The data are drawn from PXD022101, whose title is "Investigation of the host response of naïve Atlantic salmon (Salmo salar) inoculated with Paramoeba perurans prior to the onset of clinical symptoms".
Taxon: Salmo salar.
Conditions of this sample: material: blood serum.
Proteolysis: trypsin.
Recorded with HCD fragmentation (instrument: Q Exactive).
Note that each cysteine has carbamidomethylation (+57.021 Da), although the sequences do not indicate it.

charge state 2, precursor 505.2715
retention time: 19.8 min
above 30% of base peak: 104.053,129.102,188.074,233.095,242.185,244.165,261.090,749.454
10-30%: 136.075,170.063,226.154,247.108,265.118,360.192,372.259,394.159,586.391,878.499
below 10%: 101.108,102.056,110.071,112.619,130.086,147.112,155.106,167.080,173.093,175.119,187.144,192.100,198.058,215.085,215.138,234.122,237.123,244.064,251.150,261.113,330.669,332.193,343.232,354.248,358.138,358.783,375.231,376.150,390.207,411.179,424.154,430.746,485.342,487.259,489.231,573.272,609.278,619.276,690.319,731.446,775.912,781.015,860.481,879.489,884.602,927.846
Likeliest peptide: MEYTLKPK
Est. probability: 0.99
Molecular formula: C46H76N10O13S
Theoretical neutral mass: 1008.5314 Da
Precursor mass error: -2.9 ppm
Share of listed intensity explained: 76%
Backbone bonds with an ion: 7 of 7
Fragment ions: 147.112 [y1], 244.165 [y2], 372.259 [y3], 485.342 [y4], 586.391 [y5], 749.454 [y6], 375.231 [y6++], 878.499 [y7], 261.090 [b2], 424.154 [b3], 129.102 [y1-H2O], 130.086 [y1-NH3], 226.154 [y2-H2O], 354.248 [y3-H2O], 731.446 [y6-H2O], 860.481 [y7-H2O], 430.746 [y7-H2O++], 233.095 [a2], 187.144 [internal TL-CO], 215.138 [internal TL], 237.123 [internal YT-CO], 242.185 [internal LK], 247.108 [internal YT-H2O], 265.118 [internal YT], 343.232 [internal TLK], 376.150 [internal EYT-H2O], 394.159 [internal EYT], 101.108 [imm. K], 102.056 [imm. E], 104.053 [imm. M], 136.075 [imm. Y]
Apparently also in the isolation window: LHCPTLTADNSQR/3 at m/z 504.91, with 175.119 [y1], 251.150 [b2], 390.207 [y3], 411.179 [b3], 609.278 [b5], 619.276 [y5], 690.319 [y6]